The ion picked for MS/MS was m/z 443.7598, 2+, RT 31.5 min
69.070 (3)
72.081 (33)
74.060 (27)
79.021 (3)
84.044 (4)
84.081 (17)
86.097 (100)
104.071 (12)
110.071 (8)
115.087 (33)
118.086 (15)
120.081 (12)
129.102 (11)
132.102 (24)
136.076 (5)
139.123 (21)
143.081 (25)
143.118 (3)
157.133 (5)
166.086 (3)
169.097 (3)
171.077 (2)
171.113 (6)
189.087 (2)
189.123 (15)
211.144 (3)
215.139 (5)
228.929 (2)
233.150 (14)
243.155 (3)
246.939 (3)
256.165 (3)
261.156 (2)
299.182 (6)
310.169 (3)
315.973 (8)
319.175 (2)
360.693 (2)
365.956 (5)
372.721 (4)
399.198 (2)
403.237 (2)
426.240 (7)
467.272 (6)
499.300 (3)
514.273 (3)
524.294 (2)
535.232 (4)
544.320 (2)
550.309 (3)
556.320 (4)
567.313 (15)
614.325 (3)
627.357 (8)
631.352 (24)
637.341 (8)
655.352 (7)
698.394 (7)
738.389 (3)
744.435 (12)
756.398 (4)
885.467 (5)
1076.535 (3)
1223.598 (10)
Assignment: AAISRAQAV, 0.98
Calculated mass: 885.5032 Da | Precursor mass error: +2.1 ppm | Intensity explained: 48% | Backbone bonds with an ion: 6 of 8 | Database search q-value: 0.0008
Interpreted peaks:
69.070 (3) n/a
72.081 (33) imm V
74.060 (27) n/a
79.021 (3) n/a
84.044 (4) imm Q-NH3
84.081 (17) n/a
86.097 (100) imm L/I
104.071 (12) n/a
110.071 (8) n/a
115.087 (33) a2
118.086 (15) y1
120.081 (12) n/a
129.102 (11) n/a
132.102 (24) n/a
136.076 (5) n/a
139.123 (21) n/a
143.081 (25) b2
143.118 (3) n/a
157.133 (5) n/a
166.086 (3) n/a
169.097 (3) n/a
171.077 (2) n/a
171.113 (6) y2-H2O
189.087 (2) n/a
189.123 (15) y2
211.144 (3) n/a
215.139 (5) n/a
228.929 (2) n/a
233.150 (14) n/a
243.155 (3) n/a
246.939 (3) n/a
256.165 (3) b3
261.156 (2) n/a
299.182 (6) n/a
310.169 (3) n/a
315.973 (8) n/a
319.175 (2) n/a
360.693 (2) n/a
365.956 (5) n/a
372.721 (4) y7 2+
399.198 (2) n/a
403.237 (2) n/a
426.240 (7) n/a
467.272 (6) n/a
499.300 (3) b5
514.273 (3) n/a
524.294 (2) n/a
535.232 (4) n/a
544.320 (2) y5
550.309 (3) n/a
556.320 (4) n/a
567.313 (15) n/a
614.325 (3) y6-NH3
627.357 (8) n/a
631.352 (24) y6
637.341 (8) n/a
655.352 (7) n/a
698.394 (7) b7
738.389 (3) n/a
744.435 (12) y7
756.398 (4) n/a
885.467 (5) n/a
1076.535 (3) n/a
1223.598 (10) n/a

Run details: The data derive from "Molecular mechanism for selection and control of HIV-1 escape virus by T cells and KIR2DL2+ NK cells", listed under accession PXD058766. The study's record names Homo sapiens and Human immunodeficiency virus 1. Recorded for this sample: strain: CD4.221-C*12:02; material: B lymphoblastoid cells; treatment: HIV-1 NL4-3 PolV472A infection; genotype: virus Pol V472A mutant; time: 3 days post infection; extract: HLA class I peptides (W6/32 immunoprecipitation); fraction: odd fraction pool. A protease was not used on the sample before the peptides were measured. MS instrument: Q Exactive HF.